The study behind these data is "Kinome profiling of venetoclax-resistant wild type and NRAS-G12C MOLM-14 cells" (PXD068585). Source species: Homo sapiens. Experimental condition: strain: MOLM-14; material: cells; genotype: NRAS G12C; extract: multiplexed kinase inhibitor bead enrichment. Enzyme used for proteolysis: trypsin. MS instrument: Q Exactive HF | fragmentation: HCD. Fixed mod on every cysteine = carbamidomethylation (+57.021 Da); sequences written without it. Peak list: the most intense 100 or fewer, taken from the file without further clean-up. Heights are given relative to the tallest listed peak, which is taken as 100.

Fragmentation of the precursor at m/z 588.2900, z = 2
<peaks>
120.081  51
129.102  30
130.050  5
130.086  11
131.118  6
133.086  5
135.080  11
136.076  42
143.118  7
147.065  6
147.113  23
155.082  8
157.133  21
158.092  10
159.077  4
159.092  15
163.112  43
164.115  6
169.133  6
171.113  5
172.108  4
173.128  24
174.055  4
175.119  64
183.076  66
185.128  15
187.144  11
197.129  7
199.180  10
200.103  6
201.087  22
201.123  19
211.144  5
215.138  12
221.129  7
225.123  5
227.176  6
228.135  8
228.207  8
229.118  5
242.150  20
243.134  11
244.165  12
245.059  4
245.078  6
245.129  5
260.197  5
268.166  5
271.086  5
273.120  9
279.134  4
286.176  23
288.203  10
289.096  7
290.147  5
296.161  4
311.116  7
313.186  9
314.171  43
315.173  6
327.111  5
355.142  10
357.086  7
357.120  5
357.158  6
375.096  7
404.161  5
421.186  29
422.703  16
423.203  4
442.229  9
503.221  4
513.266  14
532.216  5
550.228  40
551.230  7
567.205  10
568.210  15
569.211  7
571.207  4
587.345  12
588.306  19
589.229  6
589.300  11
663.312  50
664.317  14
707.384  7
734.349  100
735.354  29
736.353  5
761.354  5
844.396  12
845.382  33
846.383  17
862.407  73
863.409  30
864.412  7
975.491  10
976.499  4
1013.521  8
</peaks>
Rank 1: [Acetyl]-SALQALEMDR
Probability: 90%
Runners-up: nothing close
Chemical formula: C48H82N14O18S
Theoretical neutral mass: 1174.5652 Da
Intensity explained: 59%
Cleavages seen: 9 of 9
Protein match: Spliceosome associated factor 3, U4/U6 recycling protein (SART3, Q15020)
Residues the ladder does not order: none
Ions assigned:
* 130.050 = b1
* 157.133 = internal-AL-CO
* 158.092 = y1-NH3
* 172.108 = internal-QA-CO
* 175.119 = y1
* 183.076 = b2-H2O
* 185.128 = internal-AL
* 200.103 = internal-QA
* 201.087 = b2
* 215.138 = internal-LE-CO
* 225.123 = internal-LE-H2O
* 242.150 = internal-LQ
* 243.134 = internal-LE
* 273.120 = y2-NH3
* 286.176 = a3
* 290.147 = y2
* 296.161 = b3-H2O
* 313.186 = internal-ALQ
* 314.171 = b3
* 315.173 = b3 13C
* 404.161 = y3-NH3
* 421.186 = y3
* 422.703 = y7-H2O(2+)
* 423.203 = y7-H2O(2+) 13C
* 442.229 = b4
* 513.266 = b5
* 532.216 = y4-H2O
* 550.228 = y4
* 551.230 = y4 13C
* 663.312 = y5
* 664.317 = y5 13C
* 734.349 = y6
* 735.354 = y6 13C
* 736.353 = y6 13C2
* 844.396 = y7-H2O
* 845.382 = y7-NH3
* 846.383 = y7-NH3 13C
* 862.407 = y7
* 863.409 = y7 13C
* 864.412 = y7 13C2
* 975.491 = y8
* 976.499 = y8 13C